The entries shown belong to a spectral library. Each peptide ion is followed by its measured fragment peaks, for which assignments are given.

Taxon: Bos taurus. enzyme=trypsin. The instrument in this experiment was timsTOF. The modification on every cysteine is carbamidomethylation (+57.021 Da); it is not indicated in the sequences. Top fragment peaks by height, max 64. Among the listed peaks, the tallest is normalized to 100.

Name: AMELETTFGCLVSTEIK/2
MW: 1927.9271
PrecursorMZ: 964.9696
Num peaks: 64
225.127 5
299.169 8
332.126 34 b(3)
334.125 6
343.205 8
375.177 5
397.207 6
445.207 14 b(4)
453.224 9
461.165 9
473.191 7
476.209 7
490.285 7 y(4)
495.252 21 y(9)-NH3(2+)
500.190 5
512.238 5
512.279 9
543.235 5
547.252 8
574.248 7 b(5)
575.274 6
577.317 16 y(5)
577.800 6
584.266 7
629.301 6
658.317 8
675.350 17
676.304 8
676.384 13 y(6)
698.631 5
699.444 9
703.733 6
709.339 7
710.363 7
718.267 7
740.335 6
750.533 5
757.386 6
758.327 11 b(7)-H2O
783.577 5
789.475 10 y(7)
807.521 6
810.899 6
836.171 5
858.451 7
869.543 5
887.386 7
903.147 5
905.391 11 b(8)-H2O
916.420 7
942.984 7
948.496 30
956.467 7 precursor-NH3(2+)
980.458 5 b(9)
1006.515 33 y(9)
1007.501 6
1043.560 7
1153.594 26 y(10)
1157.663 9
1255.649 7
1355.686 27 y(12)
1926.992 24
1928.031 30
1928.916 100 precursor
Posterior probability: 99%

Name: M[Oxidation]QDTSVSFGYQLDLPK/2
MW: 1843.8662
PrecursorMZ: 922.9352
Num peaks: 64
244.165 14 y(2)
292.071 7
293.135 5
339.162 5
375.129 4
391.125 7 b(3)
393.123 3
444.186 4
448.143 5
472.272 4 y(4)
474.156 8 b(4)-H2O
474.182 3
475.147 4 b(4)-NH3
492.173 11 b(4)
514.206 5
543.180 3
551.199 5
561.194 8 b(5)-H2O
579.209 15 b(5)
585.357 7 y(5)
596.256 7
596.273 3
615.270 9
642.257 5
643.240 5
648.297 6
650.690 3
660.274 7
662.258 4
678.271 9 b(6)
680.270 7
729.278 3
737.345 4
748.297 3
761.266 4
770.362 4
811.310 5
812.760 4
815.570 3
816.391 5
837.393 4
849.333 5
850.926 3
857.885 3
876.359 4
876.483 7 y(7)
877.357 6
879.337 3
895.391 6
914.946 7
933.499 17 y(8)
935.506 5
952.363 3 b(9)-NH3
1022.459 4
1080.562 19 y(9)
1167.601 40 y(10)
1209.556 4
1261.518 4
1277.661 5
1354.691 4
1569.760 12 y(14)
1780.868 21
1844.858 100 precursor
2767.382 9
Posterior probability: 99%